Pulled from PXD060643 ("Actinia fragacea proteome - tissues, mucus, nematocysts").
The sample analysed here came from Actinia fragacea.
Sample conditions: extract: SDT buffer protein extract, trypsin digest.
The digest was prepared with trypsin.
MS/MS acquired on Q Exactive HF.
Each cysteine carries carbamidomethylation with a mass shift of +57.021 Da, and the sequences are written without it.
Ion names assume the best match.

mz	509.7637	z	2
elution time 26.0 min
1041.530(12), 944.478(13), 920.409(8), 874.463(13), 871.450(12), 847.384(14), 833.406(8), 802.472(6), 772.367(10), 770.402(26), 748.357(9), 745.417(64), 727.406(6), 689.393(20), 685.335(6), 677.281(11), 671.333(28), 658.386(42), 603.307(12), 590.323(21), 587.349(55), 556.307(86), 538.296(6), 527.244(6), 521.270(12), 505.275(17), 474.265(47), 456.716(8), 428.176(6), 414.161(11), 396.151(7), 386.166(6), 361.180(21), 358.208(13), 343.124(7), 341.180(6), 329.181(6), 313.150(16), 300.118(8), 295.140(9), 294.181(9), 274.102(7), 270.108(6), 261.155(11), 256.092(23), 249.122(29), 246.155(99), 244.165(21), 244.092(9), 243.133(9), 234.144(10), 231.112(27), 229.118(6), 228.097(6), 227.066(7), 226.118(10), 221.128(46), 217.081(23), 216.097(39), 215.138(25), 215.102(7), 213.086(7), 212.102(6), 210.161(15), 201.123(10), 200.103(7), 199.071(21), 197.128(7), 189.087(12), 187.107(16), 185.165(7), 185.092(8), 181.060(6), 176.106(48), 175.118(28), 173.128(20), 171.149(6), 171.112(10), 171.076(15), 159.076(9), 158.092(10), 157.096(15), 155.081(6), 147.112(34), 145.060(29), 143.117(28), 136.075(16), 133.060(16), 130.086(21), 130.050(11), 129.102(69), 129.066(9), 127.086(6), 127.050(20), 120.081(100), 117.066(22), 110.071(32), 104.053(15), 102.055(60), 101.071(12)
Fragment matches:
102.055  E immonium
117.066  a2
127.050  b2-H2O
145.060  b2
158.092  y1-NH3
175.118  y1
246.155  y2
256.092  b3-H2O
274.102  b3
294.181  y5²⁺
343.124  b4-H2O
361.180  y3
414.161  b5-H2O
474.265  y4
527.244  b6-H2O
587.349  y5
658.386  y6
727.406  y7-H2O
745.417  y7
874.463  y8
Suggested sequence: GSESAILDAR
Probability correct: 99%
Runners-up: n/a
Matched intensity: 30%
Backbone bonds with an ion: 8 of 9
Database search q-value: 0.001
Protein: Hemicentin-1-like (LOC116295559, A0A6P8I2Y8)
Order not fixed by the main ion series: G1-S2